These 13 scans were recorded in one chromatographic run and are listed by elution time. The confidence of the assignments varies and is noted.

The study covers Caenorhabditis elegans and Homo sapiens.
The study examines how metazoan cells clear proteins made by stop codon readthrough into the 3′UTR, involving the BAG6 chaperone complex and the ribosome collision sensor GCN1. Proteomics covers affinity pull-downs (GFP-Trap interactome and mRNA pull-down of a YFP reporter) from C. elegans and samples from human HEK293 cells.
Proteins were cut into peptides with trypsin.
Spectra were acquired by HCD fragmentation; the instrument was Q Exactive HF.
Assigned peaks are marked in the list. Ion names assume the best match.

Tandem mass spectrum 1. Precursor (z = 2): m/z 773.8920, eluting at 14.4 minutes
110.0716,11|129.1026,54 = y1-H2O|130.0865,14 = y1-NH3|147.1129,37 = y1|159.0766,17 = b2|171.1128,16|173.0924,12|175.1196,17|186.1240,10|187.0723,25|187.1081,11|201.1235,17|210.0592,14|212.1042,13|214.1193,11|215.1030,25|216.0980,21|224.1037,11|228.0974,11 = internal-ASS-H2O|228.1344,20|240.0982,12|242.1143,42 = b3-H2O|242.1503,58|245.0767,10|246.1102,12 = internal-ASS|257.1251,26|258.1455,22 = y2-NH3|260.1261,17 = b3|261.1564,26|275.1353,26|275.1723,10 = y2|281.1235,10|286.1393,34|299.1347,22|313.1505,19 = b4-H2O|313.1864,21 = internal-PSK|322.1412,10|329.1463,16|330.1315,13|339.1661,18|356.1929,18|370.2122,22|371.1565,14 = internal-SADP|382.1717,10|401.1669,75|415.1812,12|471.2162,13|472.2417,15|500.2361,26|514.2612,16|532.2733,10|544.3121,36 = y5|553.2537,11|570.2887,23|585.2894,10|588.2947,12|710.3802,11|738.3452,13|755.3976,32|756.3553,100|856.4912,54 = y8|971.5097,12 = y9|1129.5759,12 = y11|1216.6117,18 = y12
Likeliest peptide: ASTASSADPSKPTAQK
Confidence in the match: 99%
Monoisotopic mass: 1545.7635 Da
Explained intensity: 31%
Taxon: Caenorhabditis elegans
Observed mass: 1545.769 Da

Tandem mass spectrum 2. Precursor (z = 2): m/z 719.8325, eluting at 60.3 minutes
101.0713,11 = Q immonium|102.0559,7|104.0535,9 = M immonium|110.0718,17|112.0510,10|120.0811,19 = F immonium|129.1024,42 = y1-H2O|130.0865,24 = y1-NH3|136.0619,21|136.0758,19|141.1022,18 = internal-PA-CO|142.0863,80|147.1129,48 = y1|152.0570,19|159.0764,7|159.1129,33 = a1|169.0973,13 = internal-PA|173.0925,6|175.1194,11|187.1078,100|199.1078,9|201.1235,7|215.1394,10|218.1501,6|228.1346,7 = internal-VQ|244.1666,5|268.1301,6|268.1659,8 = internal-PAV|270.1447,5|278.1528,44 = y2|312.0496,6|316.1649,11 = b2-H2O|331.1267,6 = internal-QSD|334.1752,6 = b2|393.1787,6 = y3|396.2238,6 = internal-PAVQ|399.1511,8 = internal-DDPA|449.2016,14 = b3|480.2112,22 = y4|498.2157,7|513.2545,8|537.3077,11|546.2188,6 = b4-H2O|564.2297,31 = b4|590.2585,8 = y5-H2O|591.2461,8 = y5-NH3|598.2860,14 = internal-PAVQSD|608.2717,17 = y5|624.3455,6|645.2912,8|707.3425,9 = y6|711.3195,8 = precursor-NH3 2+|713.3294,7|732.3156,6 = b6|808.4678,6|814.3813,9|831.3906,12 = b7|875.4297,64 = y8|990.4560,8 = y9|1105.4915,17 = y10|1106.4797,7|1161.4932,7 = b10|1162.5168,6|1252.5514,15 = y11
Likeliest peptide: K(cm)FDDPAVQSDMK
Confidence in the match: 75%
Observed mass: 1437.650 Da

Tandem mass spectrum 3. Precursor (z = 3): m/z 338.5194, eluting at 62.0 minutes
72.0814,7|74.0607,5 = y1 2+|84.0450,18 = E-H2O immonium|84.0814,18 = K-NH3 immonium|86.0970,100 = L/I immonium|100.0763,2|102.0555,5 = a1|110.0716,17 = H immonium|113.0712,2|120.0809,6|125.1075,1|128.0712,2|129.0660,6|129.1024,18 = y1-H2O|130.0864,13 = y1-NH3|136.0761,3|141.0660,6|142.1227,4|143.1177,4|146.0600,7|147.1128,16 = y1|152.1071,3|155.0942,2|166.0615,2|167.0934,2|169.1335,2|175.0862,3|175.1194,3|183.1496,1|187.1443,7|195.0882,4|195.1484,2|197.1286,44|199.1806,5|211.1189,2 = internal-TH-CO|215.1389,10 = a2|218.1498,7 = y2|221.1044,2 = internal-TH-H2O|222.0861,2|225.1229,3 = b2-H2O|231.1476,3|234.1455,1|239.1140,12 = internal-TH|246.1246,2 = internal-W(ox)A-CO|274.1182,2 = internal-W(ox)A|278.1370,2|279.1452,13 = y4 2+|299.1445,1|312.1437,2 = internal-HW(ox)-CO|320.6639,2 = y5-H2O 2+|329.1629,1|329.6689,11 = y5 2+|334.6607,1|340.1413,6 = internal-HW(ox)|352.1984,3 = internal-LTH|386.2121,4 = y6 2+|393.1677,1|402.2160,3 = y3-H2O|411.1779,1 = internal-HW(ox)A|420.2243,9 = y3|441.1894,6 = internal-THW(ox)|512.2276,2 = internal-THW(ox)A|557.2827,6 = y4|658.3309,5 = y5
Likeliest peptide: ELLTHW(ox)AK
Confidence in the match: 75%
Observed mass: 1012.536 Da

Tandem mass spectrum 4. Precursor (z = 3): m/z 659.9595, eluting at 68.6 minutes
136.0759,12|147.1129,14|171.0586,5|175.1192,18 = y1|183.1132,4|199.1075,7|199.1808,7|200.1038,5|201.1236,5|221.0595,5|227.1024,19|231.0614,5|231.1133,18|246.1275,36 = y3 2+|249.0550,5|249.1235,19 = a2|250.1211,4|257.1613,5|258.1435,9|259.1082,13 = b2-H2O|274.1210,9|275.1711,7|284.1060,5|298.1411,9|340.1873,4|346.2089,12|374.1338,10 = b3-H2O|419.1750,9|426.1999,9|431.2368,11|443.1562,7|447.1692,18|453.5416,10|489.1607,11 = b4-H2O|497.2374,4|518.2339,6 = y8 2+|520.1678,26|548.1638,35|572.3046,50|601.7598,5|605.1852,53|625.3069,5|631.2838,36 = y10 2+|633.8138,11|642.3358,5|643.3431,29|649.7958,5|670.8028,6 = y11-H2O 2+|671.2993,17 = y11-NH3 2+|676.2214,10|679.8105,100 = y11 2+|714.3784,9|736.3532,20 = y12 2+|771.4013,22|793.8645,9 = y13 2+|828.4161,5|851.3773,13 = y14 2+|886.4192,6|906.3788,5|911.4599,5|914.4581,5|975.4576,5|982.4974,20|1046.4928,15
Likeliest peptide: EFDDLPPEQ(deam)QSEAC(cam)RR
Confidence in the match: 50%
Lower-ranked matches: EFDDLPPEQQ(deam)SEAC(cam)RR [45%]
Positional isomers that this scan does not fully resolve.
Taxon: Caenorhabditis elegans
Observed mass: 1976.857 Da

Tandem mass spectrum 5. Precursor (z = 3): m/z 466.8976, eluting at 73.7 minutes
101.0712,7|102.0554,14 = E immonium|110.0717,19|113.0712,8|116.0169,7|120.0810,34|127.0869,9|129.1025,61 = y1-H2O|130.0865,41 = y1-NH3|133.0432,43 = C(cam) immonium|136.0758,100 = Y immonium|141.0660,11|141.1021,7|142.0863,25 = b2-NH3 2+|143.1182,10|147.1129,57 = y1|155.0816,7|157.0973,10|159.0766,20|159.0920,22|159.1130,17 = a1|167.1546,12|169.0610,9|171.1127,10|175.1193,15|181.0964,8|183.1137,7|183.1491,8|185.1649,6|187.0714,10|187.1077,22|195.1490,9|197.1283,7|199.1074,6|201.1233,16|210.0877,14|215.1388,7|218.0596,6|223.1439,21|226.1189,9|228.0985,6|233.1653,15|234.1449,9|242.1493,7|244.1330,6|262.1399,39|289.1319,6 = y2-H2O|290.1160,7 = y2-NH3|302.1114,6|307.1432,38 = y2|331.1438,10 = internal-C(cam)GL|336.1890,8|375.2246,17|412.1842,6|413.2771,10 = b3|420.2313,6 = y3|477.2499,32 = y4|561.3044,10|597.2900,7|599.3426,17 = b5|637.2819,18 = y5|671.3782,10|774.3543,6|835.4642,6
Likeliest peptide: K(cm)IIGEYC(cam)GLC(cam)K
Confidence in the match: 75%
Observed mass: 1397.671 Da

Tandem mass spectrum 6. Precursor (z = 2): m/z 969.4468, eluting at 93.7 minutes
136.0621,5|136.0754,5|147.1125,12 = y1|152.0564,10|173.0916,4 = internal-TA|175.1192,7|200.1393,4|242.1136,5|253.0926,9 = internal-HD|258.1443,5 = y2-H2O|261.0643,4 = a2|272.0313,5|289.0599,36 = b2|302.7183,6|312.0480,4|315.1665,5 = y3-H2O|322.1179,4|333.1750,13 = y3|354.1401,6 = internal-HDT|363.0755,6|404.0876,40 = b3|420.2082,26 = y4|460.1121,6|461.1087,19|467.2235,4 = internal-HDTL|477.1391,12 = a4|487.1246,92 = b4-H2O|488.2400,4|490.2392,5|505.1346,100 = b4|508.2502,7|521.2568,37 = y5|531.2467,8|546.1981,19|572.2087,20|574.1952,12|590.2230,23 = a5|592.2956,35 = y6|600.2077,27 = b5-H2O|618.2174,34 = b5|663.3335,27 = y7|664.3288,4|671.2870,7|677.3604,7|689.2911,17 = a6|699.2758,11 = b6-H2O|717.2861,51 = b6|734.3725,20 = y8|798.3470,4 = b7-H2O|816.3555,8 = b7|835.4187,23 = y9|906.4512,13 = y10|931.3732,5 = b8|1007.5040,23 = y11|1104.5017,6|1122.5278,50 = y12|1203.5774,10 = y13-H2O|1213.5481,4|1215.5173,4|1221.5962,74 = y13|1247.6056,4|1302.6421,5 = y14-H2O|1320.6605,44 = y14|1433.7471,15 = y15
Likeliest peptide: C(triox)HDTLVVDTATAAATSGEK
Confidence in the match: 90%
Monoisotopic mass: 1936.8684 Da
Explained intensity: 82%
Taxon: Caenorhabditis elegans
Observed mass: 1936.879 Da

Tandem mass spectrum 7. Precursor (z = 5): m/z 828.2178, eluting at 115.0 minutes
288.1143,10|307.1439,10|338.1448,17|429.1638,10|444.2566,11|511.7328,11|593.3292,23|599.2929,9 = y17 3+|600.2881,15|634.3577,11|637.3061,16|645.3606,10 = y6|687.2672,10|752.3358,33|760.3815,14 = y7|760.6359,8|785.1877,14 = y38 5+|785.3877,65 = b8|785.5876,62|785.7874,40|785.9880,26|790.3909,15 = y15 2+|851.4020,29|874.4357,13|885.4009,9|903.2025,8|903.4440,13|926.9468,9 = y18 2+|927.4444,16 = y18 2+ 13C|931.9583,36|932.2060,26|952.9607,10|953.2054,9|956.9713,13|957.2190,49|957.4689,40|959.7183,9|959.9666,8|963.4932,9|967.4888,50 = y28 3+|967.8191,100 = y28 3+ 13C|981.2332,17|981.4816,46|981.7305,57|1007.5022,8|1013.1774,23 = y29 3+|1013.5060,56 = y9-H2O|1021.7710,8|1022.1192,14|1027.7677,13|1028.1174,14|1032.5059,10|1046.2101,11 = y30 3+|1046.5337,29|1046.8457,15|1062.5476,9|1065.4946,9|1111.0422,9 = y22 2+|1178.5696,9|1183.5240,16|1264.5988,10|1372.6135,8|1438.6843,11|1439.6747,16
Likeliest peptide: VLPTDDSGNVVHPITRPDGTPLGTDASGSFVRDDGQAIEK isolated at M+3
Confidence in the match: 60%
Observed mass: 4136.053 Da (M+3 peak)

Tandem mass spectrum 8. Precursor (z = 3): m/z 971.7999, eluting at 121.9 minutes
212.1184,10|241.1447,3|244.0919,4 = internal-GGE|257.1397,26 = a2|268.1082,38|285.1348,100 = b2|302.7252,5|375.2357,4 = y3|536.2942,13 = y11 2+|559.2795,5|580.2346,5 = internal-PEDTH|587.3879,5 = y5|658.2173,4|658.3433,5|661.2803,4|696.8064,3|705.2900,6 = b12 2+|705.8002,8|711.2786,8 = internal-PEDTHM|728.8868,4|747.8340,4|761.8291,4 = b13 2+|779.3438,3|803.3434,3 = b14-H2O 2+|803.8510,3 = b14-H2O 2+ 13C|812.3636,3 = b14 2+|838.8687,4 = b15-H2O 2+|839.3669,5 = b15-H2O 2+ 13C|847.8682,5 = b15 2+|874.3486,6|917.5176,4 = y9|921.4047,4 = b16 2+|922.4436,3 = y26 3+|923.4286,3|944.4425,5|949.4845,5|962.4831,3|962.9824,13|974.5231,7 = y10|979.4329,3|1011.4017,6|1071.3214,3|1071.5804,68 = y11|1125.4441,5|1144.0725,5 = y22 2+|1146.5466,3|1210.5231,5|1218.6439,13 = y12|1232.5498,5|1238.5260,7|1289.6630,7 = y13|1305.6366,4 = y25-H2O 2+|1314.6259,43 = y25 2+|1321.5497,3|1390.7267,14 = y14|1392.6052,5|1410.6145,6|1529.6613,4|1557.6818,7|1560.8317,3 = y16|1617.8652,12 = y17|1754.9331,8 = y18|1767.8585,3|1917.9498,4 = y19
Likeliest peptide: FHPEDTHMYHGGITAFPGSGGEVLSLR isolated at M+1
Confidence in the match: 99%
Monoisotopic mass: 2911.3712 Da
Explained intensity: 67%
Taxon: Caenorhabditis elegans
Observed mass: 2912.378 Da (M+1 peak)

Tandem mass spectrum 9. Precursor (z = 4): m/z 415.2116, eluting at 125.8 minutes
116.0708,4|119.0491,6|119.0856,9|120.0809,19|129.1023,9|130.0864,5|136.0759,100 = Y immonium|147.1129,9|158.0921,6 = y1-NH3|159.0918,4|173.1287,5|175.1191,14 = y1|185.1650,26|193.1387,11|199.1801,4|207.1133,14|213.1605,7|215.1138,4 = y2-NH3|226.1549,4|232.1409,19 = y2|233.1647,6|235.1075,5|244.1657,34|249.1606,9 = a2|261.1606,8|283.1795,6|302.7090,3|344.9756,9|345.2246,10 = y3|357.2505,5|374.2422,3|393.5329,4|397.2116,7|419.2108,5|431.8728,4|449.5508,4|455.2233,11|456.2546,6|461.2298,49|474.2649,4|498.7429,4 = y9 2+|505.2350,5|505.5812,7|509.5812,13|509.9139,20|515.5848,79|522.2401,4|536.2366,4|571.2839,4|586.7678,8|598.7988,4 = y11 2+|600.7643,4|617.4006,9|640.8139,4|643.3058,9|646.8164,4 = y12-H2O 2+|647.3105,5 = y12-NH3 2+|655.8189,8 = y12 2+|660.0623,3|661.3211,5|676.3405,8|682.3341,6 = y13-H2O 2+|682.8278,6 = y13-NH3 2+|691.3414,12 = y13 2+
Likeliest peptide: LYANSILLSGNEIGR with a calcium ion in place of two protons (+37.947 Da) (unlocalised)
Confidence in the match: 80%
Lower-ranked matches: YAPIAC(cam)HKNQELGR isolated at M+1 [10%]
The fragments do not clearly separate these candidates.
Observed mass: 1656.817 Da

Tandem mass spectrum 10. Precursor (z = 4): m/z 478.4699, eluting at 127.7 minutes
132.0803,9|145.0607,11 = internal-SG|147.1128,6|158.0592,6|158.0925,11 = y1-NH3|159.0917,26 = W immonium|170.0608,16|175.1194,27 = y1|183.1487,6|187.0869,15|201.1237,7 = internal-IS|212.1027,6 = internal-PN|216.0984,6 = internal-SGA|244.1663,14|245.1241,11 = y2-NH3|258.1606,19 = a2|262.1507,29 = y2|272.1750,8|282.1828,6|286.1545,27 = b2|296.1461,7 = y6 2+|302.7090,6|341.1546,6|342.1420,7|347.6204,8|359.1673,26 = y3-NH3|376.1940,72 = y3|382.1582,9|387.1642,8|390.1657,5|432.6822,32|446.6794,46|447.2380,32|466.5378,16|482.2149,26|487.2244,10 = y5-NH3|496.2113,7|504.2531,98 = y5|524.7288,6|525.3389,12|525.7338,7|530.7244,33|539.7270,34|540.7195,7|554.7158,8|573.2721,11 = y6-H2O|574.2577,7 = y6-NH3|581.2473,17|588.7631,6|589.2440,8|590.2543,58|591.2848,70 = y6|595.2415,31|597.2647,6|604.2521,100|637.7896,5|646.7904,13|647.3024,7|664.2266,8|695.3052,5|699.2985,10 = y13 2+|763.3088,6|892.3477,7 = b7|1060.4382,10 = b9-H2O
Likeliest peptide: VWLDPNEVSEISGANSR with a calcium ion in place of two protons (+37.947 Da); the site is not settled
Confidence in the match: 90%
Taxon: Caenorhabditis elegans
Observed mass: 1909.850 Da

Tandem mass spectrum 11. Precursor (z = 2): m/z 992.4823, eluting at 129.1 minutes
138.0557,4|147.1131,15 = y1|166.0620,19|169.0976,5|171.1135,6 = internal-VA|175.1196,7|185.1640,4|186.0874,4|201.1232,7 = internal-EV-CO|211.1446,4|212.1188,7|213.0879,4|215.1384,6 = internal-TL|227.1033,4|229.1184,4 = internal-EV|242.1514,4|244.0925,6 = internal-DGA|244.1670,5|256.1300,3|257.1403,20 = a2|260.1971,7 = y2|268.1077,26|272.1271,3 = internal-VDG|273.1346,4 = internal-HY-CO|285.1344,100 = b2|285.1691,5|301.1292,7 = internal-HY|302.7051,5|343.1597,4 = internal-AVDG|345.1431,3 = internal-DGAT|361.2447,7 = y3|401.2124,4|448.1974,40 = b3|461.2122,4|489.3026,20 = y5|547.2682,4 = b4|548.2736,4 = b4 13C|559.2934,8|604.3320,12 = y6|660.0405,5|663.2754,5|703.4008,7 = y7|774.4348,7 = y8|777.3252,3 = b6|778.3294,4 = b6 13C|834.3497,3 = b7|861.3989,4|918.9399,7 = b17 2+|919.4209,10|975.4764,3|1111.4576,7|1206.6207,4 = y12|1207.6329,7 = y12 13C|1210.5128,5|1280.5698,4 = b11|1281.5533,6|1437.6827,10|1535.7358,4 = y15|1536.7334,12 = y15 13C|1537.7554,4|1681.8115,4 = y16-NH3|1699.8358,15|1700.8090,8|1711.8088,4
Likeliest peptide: FHYVDDGFEVAVDGATLK isolated at M+1
Confidence in the match: 99%
Monoisotopic mass: 1981.9422 Da
Explained intensity: 62%
Taxon: Caenorhabditis elegans
Observed mass: 1982.950 Da (M+1 peak)

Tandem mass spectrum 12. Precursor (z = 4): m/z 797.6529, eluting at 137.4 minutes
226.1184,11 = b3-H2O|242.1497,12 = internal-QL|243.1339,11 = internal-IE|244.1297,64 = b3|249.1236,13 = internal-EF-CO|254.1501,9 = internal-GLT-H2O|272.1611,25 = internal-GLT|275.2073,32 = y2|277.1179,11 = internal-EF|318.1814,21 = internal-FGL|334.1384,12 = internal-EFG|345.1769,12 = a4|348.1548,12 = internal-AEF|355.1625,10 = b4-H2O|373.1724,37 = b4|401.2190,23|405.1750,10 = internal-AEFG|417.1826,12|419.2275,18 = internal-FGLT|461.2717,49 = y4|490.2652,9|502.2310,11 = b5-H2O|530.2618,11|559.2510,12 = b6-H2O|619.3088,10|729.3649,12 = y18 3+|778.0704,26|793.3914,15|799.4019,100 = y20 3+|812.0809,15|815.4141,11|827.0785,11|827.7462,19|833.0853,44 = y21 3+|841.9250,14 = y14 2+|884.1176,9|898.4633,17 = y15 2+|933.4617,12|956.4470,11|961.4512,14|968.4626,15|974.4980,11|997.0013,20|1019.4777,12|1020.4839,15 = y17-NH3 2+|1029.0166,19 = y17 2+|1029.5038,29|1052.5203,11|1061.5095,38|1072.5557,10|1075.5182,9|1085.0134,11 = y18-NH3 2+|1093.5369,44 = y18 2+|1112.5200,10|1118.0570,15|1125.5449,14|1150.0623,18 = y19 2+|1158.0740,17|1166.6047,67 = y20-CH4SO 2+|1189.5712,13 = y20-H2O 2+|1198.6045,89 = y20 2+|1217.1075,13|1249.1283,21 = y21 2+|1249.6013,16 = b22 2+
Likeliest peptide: TAAEFGLTPIENM(ox)LSHQLERNEIDGEKK isolated at M+1
Confidence in the match: 90%
Monoisotopic mass: 3185.5663 Da
Explained intensity: 67%
Taxon: Caenorhabditis elegans
Observed mass: 3186.582 Da (M+1 peak)

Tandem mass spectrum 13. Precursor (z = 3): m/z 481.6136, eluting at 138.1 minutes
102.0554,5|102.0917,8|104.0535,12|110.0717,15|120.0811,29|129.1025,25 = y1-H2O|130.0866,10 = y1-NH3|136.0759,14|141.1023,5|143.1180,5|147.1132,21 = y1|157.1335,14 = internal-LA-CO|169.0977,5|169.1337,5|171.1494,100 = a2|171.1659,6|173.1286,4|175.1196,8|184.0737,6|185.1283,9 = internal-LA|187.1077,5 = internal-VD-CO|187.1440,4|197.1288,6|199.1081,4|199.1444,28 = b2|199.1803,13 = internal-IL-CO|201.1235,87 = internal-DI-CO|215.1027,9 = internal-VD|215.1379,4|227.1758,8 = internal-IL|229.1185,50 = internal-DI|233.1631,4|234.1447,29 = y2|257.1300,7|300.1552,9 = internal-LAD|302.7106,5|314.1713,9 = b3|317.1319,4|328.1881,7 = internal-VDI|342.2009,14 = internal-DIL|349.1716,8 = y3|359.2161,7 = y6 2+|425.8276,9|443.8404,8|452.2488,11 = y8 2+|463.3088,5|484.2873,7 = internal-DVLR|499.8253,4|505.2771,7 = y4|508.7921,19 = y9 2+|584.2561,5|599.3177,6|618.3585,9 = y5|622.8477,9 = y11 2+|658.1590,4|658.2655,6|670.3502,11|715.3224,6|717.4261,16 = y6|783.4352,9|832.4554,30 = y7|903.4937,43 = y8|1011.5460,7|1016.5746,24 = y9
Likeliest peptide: VVDILADVLRN(deam)SK
Confidence in the match: 99%
Monoisotopic mass: 1441.8140 Da
Explained intensity: 72%
Taxon: Caenorhabditis elegans
Observed mass: 1441.819 Da